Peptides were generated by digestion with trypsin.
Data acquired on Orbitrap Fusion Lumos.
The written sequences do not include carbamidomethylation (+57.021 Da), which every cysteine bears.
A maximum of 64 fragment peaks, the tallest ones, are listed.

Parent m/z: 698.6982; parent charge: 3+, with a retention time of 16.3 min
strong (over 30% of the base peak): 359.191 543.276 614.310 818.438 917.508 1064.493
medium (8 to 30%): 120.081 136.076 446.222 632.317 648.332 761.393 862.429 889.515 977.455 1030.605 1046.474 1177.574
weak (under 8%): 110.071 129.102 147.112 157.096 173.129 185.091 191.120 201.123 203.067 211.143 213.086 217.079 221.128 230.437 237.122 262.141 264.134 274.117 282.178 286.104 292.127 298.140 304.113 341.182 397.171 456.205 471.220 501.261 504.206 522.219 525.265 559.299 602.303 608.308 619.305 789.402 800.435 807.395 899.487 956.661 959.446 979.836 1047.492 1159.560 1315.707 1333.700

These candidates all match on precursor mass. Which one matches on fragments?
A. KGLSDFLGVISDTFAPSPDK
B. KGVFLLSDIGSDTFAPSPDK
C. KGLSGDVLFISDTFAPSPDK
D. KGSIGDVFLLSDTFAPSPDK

Option: A; peptide: KGLSDFLGVISDTFAPSPDK. In terms of matched b and y ions, the counts are 17 for A, 12 for B, 14 for C and 14 for D.

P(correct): 99%
Assigned peaks: 147.112 y1+, 262.141 y2+, 359.191 y3+, 446.222 y4+, 543.276 y5+, 614.310 y6+, 761.393 y7+, 862.429 y8+, 977.455 y9+, 1064.493 y10+, 1177.574 y11+, 501.261 b5+, 648.332 b6+, 818.438 b8+, 917.508 b9+, 1030.605 b10+, 1333.700 b13+, 129.102 y1-H2O+, 341.182 y3-H2O+, 525.265 y5-H2O+, 959.446 y9-H2O+, 1046.474 y10-H2O+, 1159.560 y11-H2O+, 282.178 b3-NH3+, 800.435 b8-H2O+, 899.487 b9-H2O+, 608.308 b12-NH3++, 1315.707 b13-H2O+, 889.515 a9+, 157.096 int GV, 173.129 int LS-CO, 185.091 int PS, 201.123 int LS, 203.067 int SD, 213.086 int PD, 217.079 int DT, 286.104 int SDT-H2O, 304.113 int SDT, 397.171 int PSPD, 120.081 imm F